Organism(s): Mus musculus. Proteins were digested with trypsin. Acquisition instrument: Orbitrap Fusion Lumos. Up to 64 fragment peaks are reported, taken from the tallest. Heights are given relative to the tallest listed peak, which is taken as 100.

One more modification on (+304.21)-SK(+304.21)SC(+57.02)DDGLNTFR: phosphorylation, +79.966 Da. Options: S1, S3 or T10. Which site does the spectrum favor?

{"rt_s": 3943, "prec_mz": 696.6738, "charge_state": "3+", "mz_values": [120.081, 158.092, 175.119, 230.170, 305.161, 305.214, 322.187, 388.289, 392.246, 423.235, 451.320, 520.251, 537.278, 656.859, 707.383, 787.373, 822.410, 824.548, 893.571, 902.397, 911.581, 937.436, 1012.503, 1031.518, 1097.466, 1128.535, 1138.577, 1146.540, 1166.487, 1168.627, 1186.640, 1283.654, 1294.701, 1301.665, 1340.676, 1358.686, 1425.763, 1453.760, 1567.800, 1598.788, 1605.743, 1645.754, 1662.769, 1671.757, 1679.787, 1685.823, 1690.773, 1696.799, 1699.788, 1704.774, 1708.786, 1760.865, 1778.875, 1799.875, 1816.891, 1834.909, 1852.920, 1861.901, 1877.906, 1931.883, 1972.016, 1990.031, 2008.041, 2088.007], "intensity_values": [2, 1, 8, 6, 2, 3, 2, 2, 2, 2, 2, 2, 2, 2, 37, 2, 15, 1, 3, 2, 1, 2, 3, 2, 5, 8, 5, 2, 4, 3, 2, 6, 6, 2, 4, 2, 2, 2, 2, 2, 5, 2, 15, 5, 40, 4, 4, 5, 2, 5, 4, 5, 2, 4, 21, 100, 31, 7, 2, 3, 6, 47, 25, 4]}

The peptide is (+304.21)-SK(+304.21)S(+79.97)C(+57.02)DDGLNTFR; the site is S3. Compatible with b1 at 392.246 and b2 at 824.548: S3. Not compatible: S1. Ion evidence (y6 at 707.383, y7 at 822.410 and y9 at 1097.466) fits S3, not T10.

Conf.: 0.99
Fragment annotation: 175.119 [y1], 322.187 [y2], 423.235 [y3], 537.278 [y4], 707.383 [y6], 822.410 [y7], 937.436 [y8], 1097.466 [y9], 392.246 [b1], 824.548 [b2], 158.092 [y1-17], 305.161 [y2-17], 520.251 [y4-17], 1166.487 [y10-98], 1598.788 [y11-98], 893.571 [b3-98], 1168.627 [b5-98], 1283.654 [b6-98], 1340.676 [b7-98], 1453.760 [b8-98], 1567.800 [b9-98], 2088.007 [prec], 120.081 [imm(F)], 305.214 [whole tag]